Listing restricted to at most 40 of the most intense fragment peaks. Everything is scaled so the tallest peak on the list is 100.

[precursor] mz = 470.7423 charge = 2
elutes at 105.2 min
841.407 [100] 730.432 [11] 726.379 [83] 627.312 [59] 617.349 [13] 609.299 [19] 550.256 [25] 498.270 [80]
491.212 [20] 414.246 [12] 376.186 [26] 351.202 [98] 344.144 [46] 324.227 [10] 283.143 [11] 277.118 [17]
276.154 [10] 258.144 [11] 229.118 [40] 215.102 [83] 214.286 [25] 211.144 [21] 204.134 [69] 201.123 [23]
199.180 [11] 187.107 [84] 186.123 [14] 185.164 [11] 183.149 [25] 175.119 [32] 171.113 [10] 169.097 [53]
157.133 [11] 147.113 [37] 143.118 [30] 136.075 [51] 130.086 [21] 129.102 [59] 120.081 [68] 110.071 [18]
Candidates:
1) VDVEFFGK, almost certain, 99%
PTMs: none
Precursor mass error: -0.1 ppm
Explained intensity: 72%
Bond coverage: 7 of 7
Neutral mass: 939.470 Da
Fragment matches:
y1: 147.113
y2: 204.134
y3: 351.202
y4: 498.270
y5: 627.312
y6: 726.379
y7: 841.407
b2: 215.102
y1-H2O: 129.102
y1-NH3: 130.086
y2-H2O: 186.123
y5-H2O: 609.299
a2: 187.107
int(VE-CO): 201.123
int(VE): 229.118
int(EF): 277.118
int(DVE): 344.144
int(VEF): 376.186
int(DVEF): 491.212
imm. F: 120.081

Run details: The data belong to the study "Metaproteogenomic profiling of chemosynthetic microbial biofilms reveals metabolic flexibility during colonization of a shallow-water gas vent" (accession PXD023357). Experimental condition: organism: microbial mat metagenome (Epsilon- and Gammaproteobacteria); material: filamentous microbial biofilm; setting: shallow-water marine gas vent, about 3 m depth; extract: total protein, Laemmli buffer and urea, in-gel trypsin digest; method: label-free nanoLC-MS/MS, C18, Q Exactive HF, data-dependent acquisition. Protease: trypsin.